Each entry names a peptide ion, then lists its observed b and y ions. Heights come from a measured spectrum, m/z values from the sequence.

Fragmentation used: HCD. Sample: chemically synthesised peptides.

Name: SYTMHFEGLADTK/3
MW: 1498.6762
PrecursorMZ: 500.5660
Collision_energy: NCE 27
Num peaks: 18
147.113 6 y1
248.160 47 y2
251.103 16 b2
352.150 4 b3
363.187 4 y3
434.225 7 y4
440.724 1 y8++
509.254 52 y9++
547.309 2 y5
574.774 12 y10++
604.330 14 y6
625.298 100 y11++
706.829 14 y12++
733.373 11 y7
880.441 19 y8
896.361 1 b7
953.382 2 b8
1017.500 8 y9

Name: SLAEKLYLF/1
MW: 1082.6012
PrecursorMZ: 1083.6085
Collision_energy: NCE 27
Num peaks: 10
201.123 7 b2
272.160 12 b3
401.203 31 b4
529.298 24 b5
642.382 100 b6
683.413 13 y5
805.445 88 b7
812.455 6 y6
883.492 6 y7
918.529 85 b8

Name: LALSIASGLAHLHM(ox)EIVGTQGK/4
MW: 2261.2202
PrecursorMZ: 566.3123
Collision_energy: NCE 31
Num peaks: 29
147.113 6 y1
185.128 57 b2
204.134 7 y2
298.213 3 b3
332.193 6 y3
385.245 7 b4
433.241 3 y4
490.262 23 y5
536.284 2 y15+++
558.279 2 y10++
565.294 13 y16+++
588.974 16 y17+++
589.330 25 y6
626.668 7 y18+++
655.679 10 y19+++
683.351 17 y12++
702.414 6 y7
718.869 17 y13++
775.411 7 y14++
803.922 32 y15++
831.457 8 y8
847.438 73 y16++
882.957 100 y17++
939.499 14 y18++
978.492 3 y9
983.015 19 y19++
1115.551 10 y10
1228.635 3 y11
1365.694 2 y12

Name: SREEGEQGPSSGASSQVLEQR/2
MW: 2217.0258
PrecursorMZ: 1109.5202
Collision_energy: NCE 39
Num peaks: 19
175.119 63 y1
244.140 26 b2
303.178 100 y2
373.183 12 b3
502.226 28 b4
545.304 35 y4
644.373 10 y5
688.290 45 b6
772.431 12 y6
816.348 28 b7
859.463 15 y7
873.370 16 b8
946.495 25 y8
1057.454 12 b10
1074.554 36 y10
1161.586 32 y11
1345.671 39 y13
1402.692 54 y14
1530.751 14 y15

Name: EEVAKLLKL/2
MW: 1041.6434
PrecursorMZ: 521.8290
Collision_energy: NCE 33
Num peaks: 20
132.102 29 y1
259.092 100 b2
260.197 73 y2
307.734 2 y5++
343.252 11 y6++
358.161 15 b3
373.281 25 y3
392.786 25 y7++
429.198 8 b4
456.282 44 b8++
457.308 9 y8++
486.365 26 y4
557.293 7 b5
614.460 42 y5
670.377 27 b6
685.497 88 y6
783.461 23 b7
784.565 66 y7
911.556 14 b8
913.608 8 y8

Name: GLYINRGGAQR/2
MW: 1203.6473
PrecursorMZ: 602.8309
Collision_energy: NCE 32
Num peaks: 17
171.113 18 b2
175.119 100 y1
303.178 5 y2
334.176 66 b3
379.704 12 y7++
431.236 11 y4
436.246 5 y8++
447.260 4 b4
488.258 71 y5
517.778 14 y9++
574.320 6 y10++
717.404 25 b6
758.402 4 y7
774.426 4 b7
831.447 4 b8
902.484 22 b9
1030.543 62 b10

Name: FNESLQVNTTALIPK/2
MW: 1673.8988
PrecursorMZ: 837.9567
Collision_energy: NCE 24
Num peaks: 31
147.113 3 y1
244.166 100 y2
262.119 23 b2
357.250 18 y3
391.161 17 b3
470.334 4 y4
478.193 10 b4
541.371 5 y5
542.822 1 y10++
591.277 9 b5
599.364 1 y11++
642.419 5 y6
642.880 1 y12++
707.401 2 y13++
719.336 9 b6
743.466 6 y7
764.422 1 y14++
818.404 11 b7
857.509 35 y8
932.447 1 b8
956.578 33 y9
1033.495 1 b9
1084.636 38 y10
1134.543 1 b10
1197.720 13 y11
1205.580 3 b11
1284.752 15 y12
1318.664 5 b12
1413.795 8 y13
1431.748 8 b13
1527.838 1 y14

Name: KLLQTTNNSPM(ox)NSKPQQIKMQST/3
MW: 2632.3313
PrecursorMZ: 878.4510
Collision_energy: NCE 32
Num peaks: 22
104.052 16 imm M
120.066 20 y1
207.098 17 y2
242.186 42 b2
335.156 18 y3
355.270 42 b3
457.259 12 b8++
466.197 17 y4
483.329 22 b4
500.775 19 b9++
530.776 18 y9++
594.292 91 y5
685.424 15 b6
707.376 17 y6
723.356 12 b13++
817.405 40 y14++
913.510 29 b8
963.989 23 b17++
1000.542 73 b9
1020.531 27 b18++
1025.488 18 y18++
1060.546 100 y9